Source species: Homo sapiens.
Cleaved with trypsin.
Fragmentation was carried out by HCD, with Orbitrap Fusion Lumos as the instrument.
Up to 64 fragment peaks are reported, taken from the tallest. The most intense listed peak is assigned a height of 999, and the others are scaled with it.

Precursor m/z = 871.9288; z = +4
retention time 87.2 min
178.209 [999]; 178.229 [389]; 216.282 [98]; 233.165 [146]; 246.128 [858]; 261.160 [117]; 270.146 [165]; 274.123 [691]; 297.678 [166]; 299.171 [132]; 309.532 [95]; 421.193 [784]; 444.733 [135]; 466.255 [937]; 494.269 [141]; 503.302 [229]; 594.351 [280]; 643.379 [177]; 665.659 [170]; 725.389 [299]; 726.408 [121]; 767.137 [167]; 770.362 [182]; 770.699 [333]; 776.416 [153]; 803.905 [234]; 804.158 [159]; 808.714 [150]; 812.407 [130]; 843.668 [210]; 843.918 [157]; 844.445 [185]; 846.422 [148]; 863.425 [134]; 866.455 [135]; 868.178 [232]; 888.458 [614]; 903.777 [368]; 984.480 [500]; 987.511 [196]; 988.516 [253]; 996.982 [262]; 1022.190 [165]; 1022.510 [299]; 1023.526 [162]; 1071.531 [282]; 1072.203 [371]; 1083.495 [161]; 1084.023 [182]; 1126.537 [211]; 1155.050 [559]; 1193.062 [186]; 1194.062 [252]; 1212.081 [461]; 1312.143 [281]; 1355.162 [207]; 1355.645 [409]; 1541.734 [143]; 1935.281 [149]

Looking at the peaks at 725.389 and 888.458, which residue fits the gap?
The two peaks differ by 163.069; this matches tyrosine (Y), residue mass 163.063.

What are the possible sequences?
C(+57.02)LFIK(+114.04)SSLLGSGDWHQYYDIVYMKPHGR (firm, 99%)

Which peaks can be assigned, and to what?
m/z 233.17: int LF-28
m/z 246.13: a(2)
m/z 261.16: int LF
m/z 274.12: b(2)
m/z 297.68: y(5)(2+)
m/z 421.19: b(3)
m/z 444.73: y(7)(2+)
m/z 466.26: y(4)
m/z 494.27: y(8)(2+)
m/z 503.30: int FIK(+114.04)
m/z 594.35: y(5)
m/z 725.39: y(6)
m/z 770.36: y(19)(3+)
m/z 770.70: y(19)(3+) M+1
m/z 776.42: b(5)
m/z 846.42: b(6)-17
m/z 888.46: y(7)
m/z 903.78: y(23)(3+)
m/z 984.48: y(24)(3+)
m/z 987.51: y(8)
m/z 996.98: y(15)(2+)
m/z 1022.19: y(25)(3+)
m/z 1126.54: y(18)(2+)
m/z 1155.05: y(19)(2+)
m/z 1193.06: b(19)(2+)
m/z 1355.16: y(23)(2+)
m/z 1541.73: y(12)

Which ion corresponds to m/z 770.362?
That peak, m/z 770.362, is y(19)(3+): the last 19 residues (GSGDWHQYYDIVYMKPHGR), charge 3+.